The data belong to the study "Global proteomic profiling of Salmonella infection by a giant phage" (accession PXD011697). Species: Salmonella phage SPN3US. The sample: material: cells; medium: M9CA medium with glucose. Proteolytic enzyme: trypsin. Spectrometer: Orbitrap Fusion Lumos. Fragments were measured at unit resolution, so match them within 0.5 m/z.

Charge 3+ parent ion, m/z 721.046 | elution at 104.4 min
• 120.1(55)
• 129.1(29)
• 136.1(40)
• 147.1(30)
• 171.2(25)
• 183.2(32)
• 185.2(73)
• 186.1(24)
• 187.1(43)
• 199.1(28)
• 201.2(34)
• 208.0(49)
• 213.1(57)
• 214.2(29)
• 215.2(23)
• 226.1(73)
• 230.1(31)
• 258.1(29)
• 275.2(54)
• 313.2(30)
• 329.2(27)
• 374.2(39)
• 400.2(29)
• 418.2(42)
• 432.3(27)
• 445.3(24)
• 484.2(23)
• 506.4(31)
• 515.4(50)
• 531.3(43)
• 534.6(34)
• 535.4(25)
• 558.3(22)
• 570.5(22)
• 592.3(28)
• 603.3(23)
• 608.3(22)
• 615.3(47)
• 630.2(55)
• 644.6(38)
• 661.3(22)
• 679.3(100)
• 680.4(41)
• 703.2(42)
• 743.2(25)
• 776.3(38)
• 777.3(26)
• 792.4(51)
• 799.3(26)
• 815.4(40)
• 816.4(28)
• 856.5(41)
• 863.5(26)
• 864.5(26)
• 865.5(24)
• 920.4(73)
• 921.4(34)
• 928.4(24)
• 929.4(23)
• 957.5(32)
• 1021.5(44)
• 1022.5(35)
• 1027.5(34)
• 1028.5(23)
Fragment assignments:
- 679.3: y7
- 185.2: a2
- 920.4: y10
- 213.1: b2
- 630.2: b5
- 275.2: y3
- 792.4: y8
- 1021.5: y11
- 680.4: y7 13C
- 374.2: y4
- 1022.5: y11 13C
- 1027.5: b10
- 921.4: y10 13C
- 147.1: y1
- 258.1: y3-NH3
- 129.1: y1-H2O
- 592.3: y6
- 432.3: y9++
- 863.5: y9
- 743.2: b6
- 445.3: y5
- 928.4: a9
- 1028.5: b10 13C
- 603.3: y13++
- 661.3: y7-H2O
Match: VLPC(+57.02)C(+57.02)IVGGALTGAISM(+15.99)AVGAK (prob. 0.99)
Formula: C92H161N25O28S3
Monoisotopic mass: 2160.1105 Da
Share of listed intensity explained: 43%
Cleavages seen: 15 of 21
Observed mass: 2160.116 Da
Order taken from the database: V1-L2, P3-C5, V7-G9, G20-A21